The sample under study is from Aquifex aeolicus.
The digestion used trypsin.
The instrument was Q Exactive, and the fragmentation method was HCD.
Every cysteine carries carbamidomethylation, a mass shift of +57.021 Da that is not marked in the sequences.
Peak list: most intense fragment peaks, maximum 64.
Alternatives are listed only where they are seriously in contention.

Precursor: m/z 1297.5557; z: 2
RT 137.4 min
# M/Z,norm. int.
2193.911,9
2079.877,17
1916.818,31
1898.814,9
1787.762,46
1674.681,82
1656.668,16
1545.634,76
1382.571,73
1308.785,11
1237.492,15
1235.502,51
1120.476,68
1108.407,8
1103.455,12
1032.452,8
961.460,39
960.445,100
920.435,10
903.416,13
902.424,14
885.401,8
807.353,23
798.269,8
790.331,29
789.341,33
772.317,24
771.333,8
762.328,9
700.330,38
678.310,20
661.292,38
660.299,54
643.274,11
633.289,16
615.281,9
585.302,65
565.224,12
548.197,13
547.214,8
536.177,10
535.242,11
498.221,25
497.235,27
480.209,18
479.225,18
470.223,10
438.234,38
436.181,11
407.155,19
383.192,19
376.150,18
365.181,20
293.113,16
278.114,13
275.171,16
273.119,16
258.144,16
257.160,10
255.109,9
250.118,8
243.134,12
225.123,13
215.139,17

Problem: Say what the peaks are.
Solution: {"y2": 275.171, "y3": 438.234, "y4": 585.302, "y5": 700.330, "y7": 960.445, "y8": 1120.476, "y9": 1235.502, "y10": 1382.571, "y11": 1545.634, "y12": 1674.681, "y13": 1787.762, "y14": 1916.818, "y15": 2079.877, "y16": 2193.911, "b2": 243.134, "b6": 678.310, "b7": 807.353, "b8": 920.435, "y2-H2O": 257.160, "y2-NH3": 258.144, "y8-NH3": 1103.455, "y12-H2O": 1656.668, "b2-H2O": 225.123, "b4-H2O": 383.192, "b5-H2O": 497.235, "b5-NH3": 498.221, "b6-H2O": 660.299, "b7-H2O": 789.341, "b7-NH3": 790.331, "b8-H2O": 902.424, "b8-NH3": 903.416, "b9-NH3": 1032.452, "a2": 215.139, "internal-NY-CO": 250.118, "internal-GTN-H2O": 255.109, "internal-GTN": 273.119, "internal-NY": 278.114, "internal-YE": 293.113, "internal-PYD": 376.150, "internal-NYE": 407.155, "internal-GTNY": 436.181, "internal-YEIE": 535.242, "internal-DCPY": 536.177}

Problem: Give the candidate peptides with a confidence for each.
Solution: ELGTNYEIEYFDCPYDFYQK
Assignment confidence: 99%

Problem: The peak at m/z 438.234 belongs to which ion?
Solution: The m/z 438.234 peak is y3, meaning the last 3 residues (YQK), charge 1+.